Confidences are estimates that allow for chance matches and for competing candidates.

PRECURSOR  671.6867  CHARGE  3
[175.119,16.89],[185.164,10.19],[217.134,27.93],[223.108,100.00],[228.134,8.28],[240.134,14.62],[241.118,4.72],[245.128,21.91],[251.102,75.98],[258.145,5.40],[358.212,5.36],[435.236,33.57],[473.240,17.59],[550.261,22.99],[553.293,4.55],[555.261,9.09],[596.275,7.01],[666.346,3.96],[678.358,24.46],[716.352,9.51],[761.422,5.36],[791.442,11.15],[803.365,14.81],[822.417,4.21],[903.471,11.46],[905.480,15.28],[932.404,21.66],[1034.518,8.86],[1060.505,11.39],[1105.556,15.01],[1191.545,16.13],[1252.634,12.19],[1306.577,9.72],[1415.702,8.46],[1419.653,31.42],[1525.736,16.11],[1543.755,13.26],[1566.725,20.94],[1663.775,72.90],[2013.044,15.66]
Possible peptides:
* KELVQYFAENLKDYPR | high
PTMs: none; Monoisotopic mass: 2012.0367 Da; Precursor error: +0.8 ppm; Backbone bonds with an ion: 12 of 15; Protein's organism: Nitrososphaera viennensis; Precursor neutral mass: 2012.038 Da; Order not shown by the fragments: K1-E2, L3-V4, Y14-P15
Fragment ions:
y1	175.12
b2-H2O	240.13
b2-NH3	241.12
b2	258.15
y3	435.24
y4	550.26
y9^2	553.29
y5	678.36
b6	761.42
y6	791.44
y7	905.48
y8	1034.52
y9	1105.56
y10	1252.63
y11	1415.70
y12-H2O	1525.74
y12	1543.76
precursor	2013.04

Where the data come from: The sample originates from Nitrososphaera viennensis EN76. Recorded for this sample: strain: EN76; material: cells; treatment: copper limitation (TETA chelator); time: 13 days; extract: TRIzol protein extract. Protease for the digest: trypsin. Data acquired on Q Exactive Plus. Multiply charged fragments may be listed at their singly charged m/z, since the data were charge-deconvoluted.